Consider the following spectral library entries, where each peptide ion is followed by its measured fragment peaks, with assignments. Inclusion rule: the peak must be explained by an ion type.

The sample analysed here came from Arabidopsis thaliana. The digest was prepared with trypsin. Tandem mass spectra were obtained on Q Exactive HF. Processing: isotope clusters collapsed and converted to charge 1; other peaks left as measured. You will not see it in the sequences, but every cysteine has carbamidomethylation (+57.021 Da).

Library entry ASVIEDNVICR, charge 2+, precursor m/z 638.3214
pico m/z 131.08, int. 32 (a2+)
pico m/z 141.07, int. 35 (b2-H2O+)
pico m/z 159.08, int. 99 (b2+)
pico m/z 159.11, int. 38 (int SV-CO)
pico m/z 169.10, int. 15 (int SV-H2O)
pico m/z 175.12, int. 119 (y1+)
pico m/z 185.16, int. 176 (int VI-CO)
pico m/z 187.11, int. 49 (int SV)
pico m/z 213.16, int. 95 (int VI)
pico m/z 215.14, int. 61 (int IE-CO)
pico m/z 240.13, int. 669 (b3-H2O+)
pico m/z 243.13, int. 80 (int IE)
pico m/z 258.14, int. 309 (b3+)
pico m/z 300.19, int. 16 (int SVI)
pico m/z 318.12, int. 27 (y2-NH3+)
pico m/z 335.15, int. 125 (y2+)
pico m/z 343.23, int. 65 (a4+)
pico m/z 371.23, int. 51 (b4+)
pico m/z 448.23, int. 200 (y3+)
pico m/z 482.26, int. 13 (b5-H2O+)
pico m/z 509.75, int. 51 (y8++)
pico m/z 547.30, int. 54 (y4+)
pico m/z 629.32, int. 36 (parent-H2O++)
pico m/z 661.34, int. 248 (y5+)
pico m/z 776.37, int. 426 (y6+)
pico m/z 887.40, int. 110 (y7-H2O+)
pico m/z 905.41, int. 999 (y7+)
pico m/z 1018.50, int. 638 (y8+)
pico m/z 1117.56, int. 80 (y9+)
Confidence in the match: 99%

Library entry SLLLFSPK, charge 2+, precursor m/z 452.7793
pico m/z 70.07, int. 124 (imm(P))
pico m/z 84.08, int. 155 (imm(K-NH3))
pico m/z 86.10, int. 979 (imm(L/I))
pico m/z 120.08, int. 352 (imm(F))
pico m/z 129.10, int. 154 (y1-H2O+)
pico m/z 130.09, int. 84 (y1-NH3+)
pico m/z 147.11, int. 127 (y1+)
pico m/z 173.13, int. 999 (a2+)
pico m/z 199.18, int. 116 (int LL-CO)
pico m/z 201.12, int. 426 (b2+)
pico m/z 226.15, int. 37 (y2-H2O+)
pico m/z 227.18, int. 75 (int LL)
pico m/z 233.16, int. 61 (int LF-CO)
pico m/z 244.17, int. 272 (y2+)
pico m/z 261.16, int. 37 (int LF)
pico m/z 314.21, int. 92 (b3+)
pico m/z 331.20, int. 159 (y3+)
pico m/z 460.26, int. 49 (y4-H2O+)
pico m/z 478.27, int. 167 (y4+)
pico m/z 591.35, int. 225 (y5+)
pico m/z 704.43, int. 318 (y6+)
Confidence in the match: 90%
Alternatives: SLIIFSPK - 5%

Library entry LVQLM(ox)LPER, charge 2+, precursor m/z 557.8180
pico m/z 84.04, int. 93 (imm(E-H2O))
pico m/z 86.10, int. 999 (imm(L/I))
pico m/z 101.07, int. 259 (imm(Q))
pico m/z 175.12, int. 268 (y1+)
pico m/z 185.16, int. 958 (a2+)
pico m/z 213.16, int. 368 (b2+)
pico m/z 214.15, int. 59 (int QL-CO)
pico m/z 228.13, int. 110 (int VQ)
pico m/z 242.15, int. 63 (int QL)
pico m/z 341.22, int. 253 (b3+)
pico m/z 384.19, int. 50 (y3-NH3+)
pico m/z 401.21, int. 431 (y3+)
pico m/z 451.74, int. 59 (y7++)
pico m/z 501.27, int. 59 (y8++)
pico m/z 514.30, int. 203 (y4+)
pico m/z 597.34, int. 79 (y5-CH4SO+)
pico m/z 661.33, int. 279 (y5+)
pico m/z 710.42, int. 173 (y6-CH4SO+)
pico m/z 774.42, int. 455 (y6+)
pico m/z 838.48, int. 301 (y7-CH4SO+)
pico m/z 884.46, int. 570 (y7-H2O+)
pico m/z 885.45, int. 98 (y7-NH3+)
pico m/z 902.48, int. 679 (y7+)
Confidence in the match: 99%

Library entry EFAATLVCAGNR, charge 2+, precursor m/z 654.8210
pico m/z 102.06, int. 61 (a1+)
pico m/z 120.08, int. 226 (imm(F))
pico m/z 173.09, int. 59 (int AT)
pico m/z 175.12, int. 179 (y1+)
pico m/z 187.14, int. 68 (int TL-CO)
pico m/z 215.14, int. 79 (int TL)
pico m/z 219.11, int. 29 (int FA)
pico m/z 226.12, int. 89 (int AAT-H2O)
pico m/z 244.13, int. 62 (int AAT)
pico m/z 249.12, int. 608 (a2+)
pico m/z 259.11, int. 157 (b2-H2O+)
pico m/z 277.12, int. 417 (b2+)
pico m/z 289.16, int. 27 (y2+)
pico m/z 330.14, int. 464 (b3-H2O+)
pico m/z 346.18, int. 143 (y3+)
pico m/z 348.16, int. 296 (b3+)
pico m/z 391.20, int. 64 (a4+)
pico m/z 400.19, int. 24 (y4-NH3+)
pico m/z 401.18, int. 109 (b4-H2O+)
pico m/z 417.22, int. 198 (y4+)
pico m/z 419.19, int. 58 (b4+)
pico m/z 472.24, int. 62 (y9-H2O++)
pico m/z 502.23, int. 190 (b5-H2O+)
pico m/z 507.76, int. 35 (y10-H2O++)
pico m/z 520.24, int. 26 (b5+)
pico m/z 577.25, int. 789 (y5+)
pico m/z 615.31, int. 86 (b6-H2O+)
pico m/z 676.32, int. 999 (y6+)
pico m/z 789.40, int. 722 (y7+)
pico m/z 890.45, int. 909 (y8+)
pico m/z 892.42, int. 26 (b8+)
pico m/z 961.49, int. 549 (y9+)
pico m/z 1014.51, int. 31 (y10-H2O+)
pico m/z 1032.53, int. 589 (y10+)
Confidence in the match: 99%

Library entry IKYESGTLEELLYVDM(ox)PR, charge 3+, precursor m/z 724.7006
pico m/z 175.12, int. 37 (y1+)
pico m/z 199.18, int. 45 (int LL-CO)
pico m/z 215.14, int. 32 (int TL)
pico m/z 227.17, int. 27 (int LL)
pico m/z 235.14, int. 77 (int YV-CO)
pico m/z 242.19, int. 41 (b2+)
pico m/z 243.13, int. 41 (int LE)
pico m/z 249.16, int. 48 (int LY-CO)
pico m/z 255.14, int. 31 (y2-NH3+)
pico m/z 259.09, int. 44 (int EE)
pico m/z 263.14, int. 27 (int YV)
pico m/z 272.17, int. 95 (y2+)
pico m/z 277.15, int. 39 (int LY)
pico m/z 355.21, int. 91 (y3-CH4SO+)
pico m/z 372.18, int. 44 (int LEE)
pico m/z 419.21, int. 131 (y3+)
pico m/z 470.23, int. 98 (y4-CH4SO+)
pico m/z 534.23, int. 361 (y4+)
pico m/z 569.30, int. 175 (y5-CH4SO+)
pico m/z 632.33, int. 34 (b11++)
pico m/z 633.30, int. 530 (y5+)
pico m/z 732.37, int. 413 (y6-CH4SO+)
pico m/z 761.38, int. 35 (b7-H2O+)
pico m/z 779.39, int. 53 (b7+)
pico m/z 796.37, int. 999 (y6+)
pico m/z 845.45, int. 181 (y7-CH4SO+)
pico m/z 892.48, int. 81 (b8+)
pico m/z 909.45, int. 346 (y7+)
pico m/z 958.53, int. 62 (y8-CH4SO+)
pico m/z 1021.52, int. 234 (b9+)
pico m/z 1122.57, int. 42 (a10+)
pico m/z 1132.55, int. 99 (b10-H2O+)
pico m/z 1150.56, int. 621 (b10+)
pico m/z 1235.65, int. 104 (a11+)
pico m/z 1245.63, int. 51 (b11-H2O+)
pico m/z 1263.65, int. 271 (b11+)
pico m/z 1376.73, int. 92 (b12+)
Confidence in the match: 99%